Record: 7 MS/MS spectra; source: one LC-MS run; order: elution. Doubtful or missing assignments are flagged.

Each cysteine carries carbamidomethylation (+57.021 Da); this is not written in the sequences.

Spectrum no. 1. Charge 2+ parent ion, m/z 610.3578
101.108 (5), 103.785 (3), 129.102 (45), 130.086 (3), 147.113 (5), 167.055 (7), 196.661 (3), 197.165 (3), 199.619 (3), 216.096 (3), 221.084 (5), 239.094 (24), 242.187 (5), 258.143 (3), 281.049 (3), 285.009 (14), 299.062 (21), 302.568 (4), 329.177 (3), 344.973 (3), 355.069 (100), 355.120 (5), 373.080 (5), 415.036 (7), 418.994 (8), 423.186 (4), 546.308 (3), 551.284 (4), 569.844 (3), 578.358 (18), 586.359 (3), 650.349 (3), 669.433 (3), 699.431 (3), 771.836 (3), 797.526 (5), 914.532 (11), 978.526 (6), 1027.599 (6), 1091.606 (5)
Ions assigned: {"147.113": "y_1+", "423.186": "y_3+", "551.284": "y_4+", "650.349": "y_5+", "978.526": "y_8+", "1091.606": "y_9+", "546.308": "y_9++", "242.187": "b_2+", "669.433": "b_6+", "797.526": "b_7+", "129.102": "y_1-H2O+", "130.086": "y_1-NH3+", "258.143": "y_2-H2O+", "914.532": "y_8-CH4SO+", "101.108": "a_1+", "578.358": "p-CH4SO++"}
Best candidate: KLSQLVKM[+15.9949]EK 90%
Formula: C53H98N14O16S | Calculated monoisotopic mass: 1218.7006 Da | Error: +0.4 ppm | Explained intensity: 35% | Organism: Aspergillus brasiliensis | Neutral mass: 1218.701 Da

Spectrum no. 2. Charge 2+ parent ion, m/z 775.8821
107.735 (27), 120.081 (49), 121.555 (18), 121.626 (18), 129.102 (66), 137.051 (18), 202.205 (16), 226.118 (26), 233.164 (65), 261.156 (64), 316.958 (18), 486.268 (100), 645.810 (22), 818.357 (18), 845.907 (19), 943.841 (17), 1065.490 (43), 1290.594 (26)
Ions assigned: {"486.268": "y_4+", "261.156": "b_2+", "1065.490": "b_9+", "1290.594": "b_11+", "645.810": "b_11++", "129.102": "y_1-H2O+", "233.164": "a_2+", "226.118": "int PQ", "120.081": "imm F"}
Best candidate: FLGDQFNKDPQNK 90%
Formula: C69H103N19O22 | Calculated monoisotopic mass: 1549.7525 Da | Error: -1.8 ppm | Explained intensity: 73% | Organism: Aspergillus brasiliensis | Neutral mass: 1549.750 Da

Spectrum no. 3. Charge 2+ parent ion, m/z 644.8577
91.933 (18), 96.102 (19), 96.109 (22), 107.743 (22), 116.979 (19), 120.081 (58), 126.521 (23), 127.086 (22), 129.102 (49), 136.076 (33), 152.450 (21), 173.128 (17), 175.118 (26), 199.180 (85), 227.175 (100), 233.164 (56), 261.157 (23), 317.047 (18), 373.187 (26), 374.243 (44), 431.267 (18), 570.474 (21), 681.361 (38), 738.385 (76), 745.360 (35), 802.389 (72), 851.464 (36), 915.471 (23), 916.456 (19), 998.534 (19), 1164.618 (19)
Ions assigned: {"175.118": "y_1+", "745.360": "y_7+", "373.187": "y_7++", "802.389": "y_8+", "915.471": "y_9+", "227.175": "b_2+", "374.243": "b_3+", "738.385": "y_8-CH4SO+", "199.180": "a_2+", "431.267": "int IFIG", "120.081": "imm F"}
Best candidate: IIFIGPPASAM[+15.9949]R 90%
Formula: C59H97N15O15S | Calculated monoisotopic mass: 1287.7009 Da | Error: -0.1 ppm | Explained intensity: 52% | Organism: Aspergillus brasiliensis | Neutral mass: 1287.701 Da

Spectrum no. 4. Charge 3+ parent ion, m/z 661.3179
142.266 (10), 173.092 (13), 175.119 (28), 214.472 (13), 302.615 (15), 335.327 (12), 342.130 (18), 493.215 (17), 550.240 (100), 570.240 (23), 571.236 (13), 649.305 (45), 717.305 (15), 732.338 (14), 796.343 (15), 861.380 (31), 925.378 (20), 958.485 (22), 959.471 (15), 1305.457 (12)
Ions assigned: {"175.119": "y_1+", "493.215": "y_4+", "550.240": "y_5+", "649.305": "y_6+", "796.343": "y_7+", "925.378": "y_8+", "958.485": "b_8+", "861.380": "y_8-CH4SO+", "342.130": "int PED", "570.240": "int PEDID", "717.305": "int PEDIDF"}
Best candidate: LKPEDIDFVEM[+15.9949]VGGCTR 90%
Formula: C84H136N22O29S2 | Calculated monoisotopic mass: 1980.9285 Da | Error: +1.7 ppm | Explained intensity: 74% | Organism: Aspergillus brasiliensis | Neutral mass: 1980.932 Da

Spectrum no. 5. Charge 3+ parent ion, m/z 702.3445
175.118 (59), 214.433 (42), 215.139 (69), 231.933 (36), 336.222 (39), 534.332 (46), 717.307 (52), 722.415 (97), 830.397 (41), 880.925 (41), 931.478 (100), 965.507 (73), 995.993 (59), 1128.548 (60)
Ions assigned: {"175.118": "y_1+", "534.332": "y_4+", "722.415": "y_6+", "965.507": "y_8+", "1128.548": "y_9+", "717.307": "b_7+", "830.397": "b_8+"}
Best candidate: DAKTGEDLFYNESTVFIR 90%
Formula: C94H141N23O32 | Calculated monoisotopic mass: 2104.0113 Da | Error: +0.2 ppm | Explained intensity: 53% | Organism: Aspergillus brasiliensis | Neutral mass: 2104.012 Da

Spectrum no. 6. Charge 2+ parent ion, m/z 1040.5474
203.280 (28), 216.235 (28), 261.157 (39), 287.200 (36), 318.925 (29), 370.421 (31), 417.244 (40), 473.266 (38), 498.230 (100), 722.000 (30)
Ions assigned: {"261.157": "y_2+", "417.244": "y_4+", "498.230": "b_4+"}
Best candidate: RPEDPIGGIYTFGFIGVNK 60%
Neutral mass: 2079.080 Da

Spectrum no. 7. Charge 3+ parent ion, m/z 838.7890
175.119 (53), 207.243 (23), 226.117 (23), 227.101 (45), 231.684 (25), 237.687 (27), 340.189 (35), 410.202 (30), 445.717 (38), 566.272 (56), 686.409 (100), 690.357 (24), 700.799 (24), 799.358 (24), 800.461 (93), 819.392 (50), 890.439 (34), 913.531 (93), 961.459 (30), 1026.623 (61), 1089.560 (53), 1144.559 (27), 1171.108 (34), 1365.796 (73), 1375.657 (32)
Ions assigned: {"175.119": "y_1+", "686.409": "y_6+", "800.461": "y_7+", "913.531": "y_8+", "1026.623": "y_9+", "1365.796": "y_12+", "690.357": "b_6+", "819.392": "b_7+", "410.202": "b_7++", "890.439": "b_8+", "445.717": "b_8++", "961.459": "b_9+", "1375.657": "b_13+", "566.272": "b_11-H2O++", "227.101": "int PE"}
Best candidate: HNVPEIEAATSPELLLNPLTISR 99%
Formula: C111H184N30O36 | Calculated monoisotopic mass: 2513.3490 Da | Error: -1.5 ppm | Explained intensity: 73% | Organism: Aspergillus brasiliensis | Neutral mass: 2513.345 Da

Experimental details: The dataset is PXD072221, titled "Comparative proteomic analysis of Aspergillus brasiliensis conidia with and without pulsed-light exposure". The sample derives from Aspergillus brasiliensis CBS 101740. Experimental condition: strain: CBS 101740; material: conidia; treatment: untreated control; dose: 0 J/cm2. The proteins underwent trypsin digestion. Spectra from Q Exactive HF.